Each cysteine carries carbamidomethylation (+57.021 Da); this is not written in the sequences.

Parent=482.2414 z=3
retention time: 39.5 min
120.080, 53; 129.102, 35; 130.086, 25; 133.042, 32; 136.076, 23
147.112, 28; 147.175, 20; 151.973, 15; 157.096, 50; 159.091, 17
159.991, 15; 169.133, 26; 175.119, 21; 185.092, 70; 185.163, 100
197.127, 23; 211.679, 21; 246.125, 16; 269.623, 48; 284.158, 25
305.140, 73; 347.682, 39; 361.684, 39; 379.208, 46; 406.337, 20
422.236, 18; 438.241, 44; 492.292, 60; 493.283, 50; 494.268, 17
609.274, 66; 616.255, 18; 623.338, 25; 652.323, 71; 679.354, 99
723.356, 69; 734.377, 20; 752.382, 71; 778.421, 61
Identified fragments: y1 +R (175.119) | y3 +FG (379.208) | y4 +L (492.292) | y5 +C (652.323) | y6 +A (723.356) | b4++ (269.623) | b5 +A (609.274) | b5++ (305.140) | b6++ +L (361.684) | F immonium (120.080) | C(cam) immonium (133.042)
Proposed sequence: HREDALACLFGR
Assignment confidence: confident, 99%
Modified residues: only the fixed ones
Precursor error: -1.2 ppm
Taxon: Caenorhabditis elegans
Measured neutral mass: 1443.702 Da

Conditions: The material is from Caenorhabditis elegans. Recorded for this sample: material: embryos; treatment: heat stress (26 °C); extract: GFP-Trap immunoprecipitation. The protease used was trypsin. Mass spectrometer Orbitrap Exploris 480, fragmentation HCD.